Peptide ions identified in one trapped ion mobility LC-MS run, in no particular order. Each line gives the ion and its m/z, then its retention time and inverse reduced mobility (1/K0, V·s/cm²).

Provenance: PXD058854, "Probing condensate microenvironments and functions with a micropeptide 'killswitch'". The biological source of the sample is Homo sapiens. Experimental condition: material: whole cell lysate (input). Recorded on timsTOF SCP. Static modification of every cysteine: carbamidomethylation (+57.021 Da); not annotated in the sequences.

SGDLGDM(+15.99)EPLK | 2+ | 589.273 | 20.4 min | 0.900
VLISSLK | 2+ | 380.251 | 27.0 min | 0.742
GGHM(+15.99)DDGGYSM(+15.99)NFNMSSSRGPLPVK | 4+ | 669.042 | 30.1 min | 0.904
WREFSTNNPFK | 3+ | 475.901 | 31.8 min | 0.733
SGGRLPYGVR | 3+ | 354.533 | 18.1 min | 0.697
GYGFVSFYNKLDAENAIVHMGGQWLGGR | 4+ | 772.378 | 56.1 min | 0.975
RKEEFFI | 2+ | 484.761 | 32.1 min | 0.829
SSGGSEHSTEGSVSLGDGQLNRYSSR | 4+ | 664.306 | 23.1 min | 0.918
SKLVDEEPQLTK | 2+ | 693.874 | 21.9 min | 0.995
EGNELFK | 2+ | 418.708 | 21.1 min | 0.754
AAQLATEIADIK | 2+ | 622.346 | 36.4 min | 0.951
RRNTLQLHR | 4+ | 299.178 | 11.3 min | 0.644
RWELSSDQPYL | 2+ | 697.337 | 40.4 min | 0.980
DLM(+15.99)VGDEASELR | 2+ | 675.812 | 29.4 min | 0.960
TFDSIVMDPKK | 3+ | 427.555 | 28.6 min | 0.746
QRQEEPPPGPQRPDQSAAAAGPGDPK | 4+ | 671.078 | 15.3 min | 0.946
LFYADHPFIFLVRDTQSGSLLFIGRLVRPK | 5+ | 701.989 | 60.6 min | 0.934
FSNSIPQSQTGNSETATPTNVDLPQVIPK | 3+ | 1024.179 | 42.9 min | 1.099
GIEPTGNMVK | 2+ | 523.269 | 21.0 min | 0.828
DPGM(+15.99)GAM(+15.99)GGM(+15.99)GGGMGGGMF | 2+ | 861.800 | 35.1 min | 1.053
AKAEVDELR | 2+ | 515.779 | 14.2 min | 0.857
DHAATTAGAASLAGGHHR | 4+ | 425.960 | 12.5 min | 0.737
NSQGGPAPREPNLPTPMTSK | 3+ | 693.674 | 27.6 min | 0.872
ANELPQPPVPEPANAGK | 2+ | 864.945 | 32.2 min | 1.066
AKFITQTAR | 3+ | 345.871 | 15.7 min | 0.677
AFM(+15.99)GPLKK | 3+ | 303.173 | 15.6 min | 0.653
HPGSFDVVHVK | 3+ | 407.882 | 21.4 min | 0.731
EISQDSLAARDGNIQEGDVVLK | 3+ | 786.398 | 33.0 min | 0.945
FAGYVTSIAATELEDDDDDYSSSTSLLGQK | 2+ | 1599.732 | 49.9 min | 1.426
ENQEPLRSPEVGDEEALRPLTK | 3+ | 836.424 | 32.1 min | 1.052
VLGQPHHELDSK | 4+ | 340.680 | 12.7 min | 0.703
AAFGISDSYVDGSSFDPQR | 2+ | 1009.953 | 41.0 min | 1.171
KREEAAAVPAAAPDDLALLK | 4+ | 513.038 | 36.8 min | 0.854